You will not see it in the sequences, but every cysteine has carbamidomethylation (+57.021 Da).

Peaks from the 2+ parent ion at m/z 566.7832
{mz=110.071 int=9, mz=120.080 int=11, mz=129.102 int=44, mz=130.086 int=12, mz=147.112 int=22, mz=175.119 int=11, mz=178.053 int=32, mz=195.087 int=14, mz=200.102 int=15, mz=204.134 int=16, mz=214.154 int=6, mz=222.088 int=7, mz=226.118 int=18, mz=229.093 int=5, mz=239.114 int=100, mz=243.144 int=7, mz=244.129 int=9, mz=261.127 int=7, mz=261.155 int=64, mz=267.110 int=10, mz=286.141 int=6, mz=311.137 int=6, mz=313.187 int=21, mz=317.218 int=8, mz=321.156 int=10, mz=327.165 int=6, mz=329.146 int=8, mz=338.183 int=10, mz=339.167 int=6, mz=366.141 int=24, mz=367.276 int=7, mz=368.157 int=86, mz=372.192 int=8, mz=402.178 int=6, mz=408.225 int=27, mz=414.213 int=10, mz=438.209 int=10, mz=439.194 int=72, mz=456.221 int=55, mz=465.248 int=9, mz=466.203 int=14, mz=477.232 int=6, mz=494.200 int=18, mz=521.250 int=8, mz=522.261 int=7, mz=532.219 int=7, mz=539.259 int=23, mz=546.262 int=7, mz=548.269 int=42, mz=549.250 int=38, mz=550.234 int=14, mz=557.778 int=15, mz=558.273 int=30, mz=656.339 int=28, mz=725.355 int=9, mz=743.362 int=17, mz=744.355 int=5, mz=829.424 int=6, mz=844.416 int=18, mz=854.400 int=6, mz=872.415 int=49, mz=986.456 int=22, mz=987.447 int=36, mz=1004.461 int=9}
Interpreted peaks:
m/z 129.102: y1-H2O
m/z 130.086: y1-NH3
m/z 147.112: y1
m/z 243.144: y2-H2O
m/z 244.129: y2-NH3
m/z 261.155: y2
m/z 372.192: b6^2+
m/z 414.213: b3
m/z 477.232: y4
m/z 557.778: prec-H2O^2+
m/z 558.273: prec-NH3^2+
m/z 656.339: b5
m/z 725.355: b6-H2O
m/z 743.362: b6
m/z 844.416: a7
m/z 854.400: b7-H2O
m/z 872.415: b7
m/z 986.456: b8
Best match: RQELESENK (firm)
PTMs: none; Monoisotopic mass: 1131.5520 Da; Error: -0.1 ppm; Share of listed intensity explained: 30%; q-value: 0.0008; Precursor neutral mass: 1131.552 Da

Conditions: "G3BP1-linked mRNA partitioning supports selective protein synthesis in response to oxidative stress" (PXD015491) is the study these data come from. Organism: Homo sapiens. Conditions of this sample: strain: PC-3; material: cells; extract: streptavidin pull-down of APEX-biotinylated proteins; silac mix: light empty-vector APEX control and heavy APEX-G3BP1. Enzyme: trypsin. Spectra from Orbitrap Fusion Lumos, fragmentation method HCD.